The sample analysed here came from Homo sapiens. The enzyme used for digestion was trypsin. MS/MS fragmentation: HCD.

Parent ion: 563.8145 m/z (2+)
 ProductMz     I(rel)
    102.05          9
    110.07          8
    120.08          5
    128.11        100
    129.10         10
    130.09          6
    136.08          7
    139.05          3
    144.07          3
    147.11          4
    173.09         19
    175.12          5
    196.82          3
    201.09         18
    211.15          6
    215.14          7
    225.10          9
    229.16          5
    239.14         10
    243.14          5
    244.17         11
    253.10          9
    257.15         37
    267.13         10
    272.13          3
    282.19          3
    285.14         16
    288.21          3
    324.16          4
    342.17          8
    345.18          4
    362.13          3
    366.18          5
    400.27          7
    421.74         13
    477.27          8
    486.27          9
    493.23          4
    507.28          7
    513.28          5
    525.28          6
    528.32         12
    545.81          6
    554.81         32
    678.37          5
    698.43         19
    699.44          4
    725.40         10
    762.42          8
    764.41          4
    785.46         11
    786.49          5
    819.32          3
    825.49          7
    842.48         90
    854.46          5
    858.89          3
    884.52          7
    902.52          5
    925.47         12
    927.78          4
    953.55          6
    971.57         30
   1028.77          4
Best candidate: (+42.01)-LEGSGLQRPK
Confidence: near certain, 99%
Modifications: acetylation on the N-terminus
Calculated monoisotopic mass: 1125.6142 Da
Matched intensity: 56%
Residues whose order the peaks leave open: L1-E2, G5-L6, Q7-R8
Fragment annotation: {"102.05": "Imm-E", "128.11": "a1", "129.10": "y1-H2O", "130.09": "y1-NH3", "147.11": "y1", "244.17": "y2", "257.15": "a2", "267.13": "b2-H2O", "285.14": "b2", "324.16": "b3-H2O", "342.17": "b3", "421.74": "y8²⁺", "477.27": "y9-H2O²⁺", "528.32": "y4", "554.81": "parent-H2O²⁺", "698.43": "y6", "785.46": "y7", "842.48": "y8"}